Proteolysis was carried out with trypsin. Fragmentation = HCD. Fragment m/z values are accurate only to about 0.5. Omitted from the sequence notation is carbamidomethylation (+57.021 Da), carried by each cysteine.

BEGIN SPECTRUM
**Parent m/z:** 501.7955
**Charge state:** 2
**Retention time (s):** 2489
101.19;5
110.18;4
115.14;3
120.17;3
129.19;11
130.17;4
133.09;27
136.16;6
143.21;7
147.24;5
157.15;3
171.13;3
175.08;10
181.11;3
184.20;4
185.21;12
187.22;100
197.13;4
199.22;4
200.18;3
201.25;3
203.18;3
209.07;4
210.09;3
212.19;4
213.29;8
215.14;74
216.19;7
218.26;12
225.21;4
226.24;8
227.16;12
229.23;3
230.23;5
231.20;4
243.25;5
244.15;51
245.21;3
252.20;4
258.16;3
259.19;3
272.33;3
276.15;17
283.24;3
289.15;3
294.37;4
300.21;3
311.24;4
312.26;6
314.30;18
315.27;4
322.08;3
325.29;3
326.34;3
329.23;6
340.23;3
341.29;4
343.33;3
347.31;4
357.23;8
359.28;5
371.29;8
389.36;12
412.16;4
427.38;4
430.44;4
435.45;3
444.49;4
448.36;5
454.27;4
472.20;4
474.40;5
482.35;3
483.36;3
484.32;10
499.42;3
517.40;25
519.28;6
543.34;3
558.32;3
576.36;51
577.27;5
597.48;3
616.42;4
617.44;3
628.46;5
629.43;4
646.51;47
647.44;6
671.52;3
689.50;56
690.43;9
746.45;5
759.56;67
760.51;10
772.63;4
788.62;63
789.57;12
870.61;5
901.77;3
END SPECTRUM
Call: TLVLGATEAK (very high)
Modifications: none | Chemical formula: C44H79N11O15 | Monoisotopic mass: 1001.5757 Da | Precursor mass error: +0.7 ppm | Matched intensity: 44% | Cleavages seen: 8 of 9 | Organism: Deinococcus radiodurans | Order taken from the database: T1-L2
Peak assignments: [(129.19, "y1-H2O"), (147.24, "y1"), (187.22, "a2"), (197.13, "b2-H2O"), (215.14, "b2"), (218.26, "y2"), (314.30, "b3"), (329.23, "y3-H2O"), (347.31, "y3"), (427.38, "b4"), (448.36, "y4"), (484.32, "b5"), (519.28, "y5"), (558.32, "y6-H2O"), (576.36, "y6"), (577.27, "y6 M+1"), (689.50, "y7"), (690.43, "y7 M+1"), (788.62, "y8"), (789.57, "y8 M+1")]